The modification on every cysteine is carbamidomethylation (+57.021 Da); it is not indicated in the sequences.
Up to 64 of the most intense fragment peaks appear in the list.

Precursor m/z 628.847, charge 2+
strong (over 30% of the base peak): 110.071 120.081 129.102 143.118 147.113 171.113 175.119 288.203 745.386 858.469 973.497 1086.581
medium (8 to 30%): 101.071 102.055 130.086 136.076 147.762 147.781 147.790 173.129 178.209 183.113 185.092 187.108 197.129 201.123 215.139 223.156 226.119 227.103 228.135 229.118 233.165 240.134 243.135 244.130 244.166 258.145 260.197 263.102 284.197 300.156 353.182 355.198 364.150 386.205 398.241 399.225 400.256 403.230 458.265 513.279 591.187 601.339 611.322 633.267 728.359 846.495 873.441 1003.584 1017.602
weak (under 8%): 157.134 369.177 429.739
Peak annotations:
a2: 143.118
b2: 171.113
y1: 175.119
internal LD-CO: 201.123
internal LN: 228.135
internal LD: 229.118
b3: 284.197
y2: 288.203
y3-NH3: 386.205
b4: 399.225
y3: 403.230
y7++: 429.739
y6-NH3: 728.359
y6: 745.386
y7: 858.469
y8: 973.497
y9: 1086.581
Proposed sequence: AVLDLNN[+0.9840]IDLR
Match confidence: uncertain, 55%
Close rivals: AVLDLN[+0.9840]NIDLR - uncertain, 45%
These differ only in where the modification sits.

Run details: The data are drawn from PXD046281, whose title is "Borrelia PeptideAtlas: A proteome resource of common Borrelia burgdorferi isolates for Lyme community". The specimen is from Borreliella burgdorferi. The sample: run type: fraction series; strain: B31-5A4; extract: total proteome, high pH reversed-phase fractionation; fraction: fraction 13.